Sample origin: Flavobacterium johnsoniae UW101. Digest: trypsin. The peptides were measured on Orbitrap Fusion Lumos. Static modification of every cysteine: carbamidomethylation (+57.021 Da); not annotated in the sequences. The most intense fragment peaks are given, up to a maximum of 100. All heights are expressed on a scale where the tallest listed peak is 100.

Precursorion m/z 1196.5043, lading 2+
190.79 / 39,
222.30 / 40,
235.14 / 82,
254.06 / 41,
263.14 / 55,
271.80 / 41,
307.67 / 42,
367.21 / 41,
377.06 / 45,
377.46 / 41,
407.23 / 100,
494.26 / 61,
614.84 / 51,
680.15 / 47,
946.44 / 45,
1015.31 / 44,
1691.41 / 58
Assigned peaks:
- 235.14: a(2)
- 263.14: b(2)
- 407.23: y(3)
- 494.26: y(4)
- 946.44: y(8)
Possible sequences: {"VYEEGGDFSTDVM[Oxidation]STTYSPYK": 0.60}
Neutral mass: 2390.994 Da